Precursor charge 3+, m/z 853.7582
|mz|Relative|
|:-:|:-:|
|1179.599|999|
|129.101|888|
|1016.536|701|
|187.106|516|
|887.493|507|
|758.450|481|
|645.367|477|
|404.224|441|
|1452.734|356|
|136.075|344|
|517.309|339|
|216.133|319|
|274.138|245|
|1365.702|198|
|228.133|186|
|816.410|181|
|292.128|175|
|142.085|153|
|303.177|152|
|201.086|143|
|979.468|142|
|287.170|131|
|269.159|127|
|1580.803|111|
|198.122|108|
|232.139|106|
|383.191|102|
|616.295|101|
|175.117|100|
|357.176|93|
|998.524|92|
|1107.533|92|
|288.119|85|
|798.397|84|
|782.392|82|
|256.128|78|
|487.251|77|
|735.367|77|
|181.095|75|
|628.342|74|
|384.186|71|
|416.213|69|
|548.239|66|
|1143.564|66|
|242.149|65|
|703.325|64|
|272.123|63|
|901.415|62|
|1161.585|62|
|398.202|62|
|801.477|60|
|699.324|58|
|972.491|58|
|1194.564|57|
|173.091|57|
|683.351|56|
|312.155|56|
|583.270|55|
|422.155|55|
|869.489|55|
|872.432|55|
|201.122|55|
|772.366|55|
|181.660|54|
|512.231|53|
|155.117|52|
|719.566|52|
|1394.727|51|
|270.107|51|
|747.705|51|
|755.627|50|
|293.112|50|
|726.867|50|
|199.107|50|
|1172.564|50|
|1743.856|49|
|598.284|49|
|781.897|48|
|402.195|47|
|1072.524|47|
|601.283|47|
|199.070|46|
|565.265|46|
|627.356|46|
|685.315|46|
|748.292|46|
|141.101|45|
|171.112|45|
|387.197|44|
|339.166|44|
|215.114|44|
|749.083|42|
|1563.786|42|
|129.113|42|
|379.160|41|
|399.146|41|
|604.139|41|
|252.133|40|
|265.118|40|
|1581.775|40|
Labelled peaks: 175.117 y1 | 232.139 y2 | 303.177 y3 | 404.224 y4 | 517.309 y5 | 645.367 y6 | 758.450 y7 | 887.493 y8 | 1016.536 y9 | 1179.599 y10 | 1365.702 y11 | 683.351 y11²⁺ | 1452.734 y12 | 726.867 y12²⁺ | 1580.803 y13 | 1743.856 y14 | 872.432 y14²⁺ | 972.491 y16²⁺ | 1072.524 y18²⁺ | 1172.564 y20²⁺ | 216.133 b2 | 287.170 b3 | 416.213 b4 | 487.251 b5 | 616.295 b6 | 703.325 b7 | 816.410 b8 | 979.468 b9 | 1107.533 b10 | 1194.564 b11 | 772.366 b13²⁺ | 901.415 b15²⁺ | 215.114 y2-NH3 | 387.197 y4-NH3 | 627.356 y6-H2O | 628.342 y6-NH3 | 869.489 y8-H2O | 998.524 y9-H2O | 1161.585 y10-H2O | 781.897 y13-H2O²⁺ | 782.392 y13-NH3²⁺ | 198.122 b2-H2O | 199.107 b2-NH3 | 269.159 b3-H2O | 398.202 b4-H2O | 598.284 b6-H2O | 685.315 b7-H2O | 798.397 b8-H2O | 173.091 int. TA | 201.086 int. AE | 201.122 int. SL | 242.149 int. LQ | 256.128 int. SK(+58.01)-H2O | 265.118 int. YE-CO | 270.107 int. AES-H2O | 272.123 int. AEA | 274.138 int. SK(+58.01) | 288.119 int. AES | 292.128 int. YQ | 293.112 int. YE | 379.160 int. YQS | 384.186 int. QSK(+58.01)-H2O | 402.195 int. QSK(+58.01) | 422.155 int. YEE | 129.113 imm R | 136.075 imm Y
Leading candidate: SKAEAESLYQSK(+58.01)YEELQITAGR (75%)

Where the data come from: The specimen is from Mus musculus. Sample details: material: keratinocytes; genotype: Cre-inducible TurboID-MAP3K1 transgenic. Digestion of the proteins employed trypsin. Instrument and fragmentation method: Orbitrap Eclipse, HCD.